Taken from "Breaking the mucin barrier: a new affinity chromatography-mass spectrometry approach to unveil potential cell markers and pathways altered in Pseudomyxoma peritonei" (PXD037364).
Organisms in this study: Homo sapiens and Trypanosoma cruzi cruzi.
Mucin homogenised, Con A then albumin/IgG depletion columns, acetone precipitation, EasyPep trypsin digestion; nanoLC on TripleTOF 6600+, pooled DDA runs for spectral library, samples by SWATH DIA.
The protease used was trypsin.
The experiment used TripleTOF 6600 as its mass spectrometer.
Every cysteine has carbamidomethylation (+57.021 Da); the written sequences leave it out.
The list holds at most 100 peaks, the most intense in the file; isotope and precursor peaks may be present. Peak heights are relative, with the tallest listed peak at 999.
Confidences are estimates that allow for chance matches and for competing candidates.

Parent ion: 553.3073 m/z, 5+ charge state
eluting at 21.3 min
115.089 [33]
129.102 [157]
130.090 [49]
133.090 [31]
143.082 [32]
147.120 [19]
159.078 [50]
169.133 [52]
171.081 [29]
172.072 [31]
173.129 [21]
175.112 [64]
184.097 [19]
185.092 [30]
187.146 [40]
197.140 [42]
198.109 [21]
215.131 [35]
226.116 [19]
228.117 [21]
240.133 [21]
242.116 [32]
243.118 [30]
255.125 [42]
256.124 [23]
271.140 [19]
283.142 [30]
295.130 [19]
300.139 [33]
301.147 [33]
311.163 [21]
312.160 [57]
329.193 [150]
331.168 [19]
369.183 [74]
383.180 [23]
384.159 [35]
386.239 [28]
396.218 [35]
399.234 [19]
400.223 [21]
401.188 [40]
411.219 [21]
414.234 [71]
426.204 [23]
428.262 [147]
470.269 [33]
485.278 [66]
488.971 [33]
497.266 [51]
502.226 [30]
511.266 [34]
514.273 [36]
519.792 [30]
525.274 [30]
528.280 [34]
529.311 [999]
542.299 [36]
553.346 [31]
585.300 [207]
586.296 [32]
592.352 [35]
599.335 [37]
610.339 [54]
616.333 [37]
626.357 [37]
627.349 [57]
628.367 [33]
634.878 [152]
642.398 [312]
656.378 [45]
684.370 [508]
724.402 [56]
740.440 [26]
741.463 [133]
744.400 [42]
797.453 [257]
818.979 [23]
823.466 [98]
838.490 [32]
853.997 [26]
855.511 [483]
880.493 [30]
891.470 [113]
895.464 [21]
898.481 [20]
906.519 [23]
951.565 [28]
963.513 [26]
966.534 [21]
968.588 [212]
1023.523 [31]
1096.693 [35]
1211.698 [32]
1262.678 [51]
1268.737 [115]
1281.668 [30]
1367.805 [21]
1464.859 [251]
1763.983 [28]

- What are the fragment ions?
  329.193 -> y3+ +GPR, 428.262 -> y4+ +V, 529.311 -> y5+ +T, 642.398 -> y6+ +I, 741.463 -> y7+ +V, 855.511 -> y8+ +N, 968.588 -> y9+ +L, 1096.693 -> y10+ +K, 1211.698 -> y11+ +D, 1268.737 -> y12+ +G, 634.878 -> y12++, 1367.805 -> y13+ +V, 1464.859 -> y14+ +P, 853.997 -> y17++ +AGN, 1763.983 -> y18+ +G, 143.082 -> b2+ +AA, 271.140 -> b3+ +Q, 399.234 -> b4+ +K, 470.269 -> b5+ +A, 585.300 -> b6+ +D, 684.370 -> b7+ +V, 797.453 -> b8+ +L, 838.490 -> y8-NH3+, 951.565 -> y9-NH3+, 626.357 -> y12-NH3++, 880.493 -> b9-H2O+, 519.792 -> b11-H2O++, 1281.668 -> b14-NH3+, 115.089 -> a2+, 656.378 -> a7+, 159.078 -> int(TG), 172.072 -> int(GN), 400.223 -> int(VGDK), 414.234 -> int(KADV)

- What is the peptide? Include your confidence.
  AAQKADVLTTGAGNPVGDKLNVITVGPR [firm, 99%]

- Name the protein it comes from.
  Catalase (CAT, P04040, Homo sapiens), residues 20 to 47.

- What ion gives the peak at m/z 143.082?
  The peak at m/z 143.082 is the ion b2+, which here means the first 2 residues (AA), charge 1+.

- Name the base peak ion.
  Ion: y5+. m/z: 529.311. Corresponds to the last 5 residues (TVGPR), charge 1+.

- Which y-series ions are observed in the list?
  y3, y4, y5, y6, y7, y8, y9, y10, y11, y12, y13, y14, y17 and y18.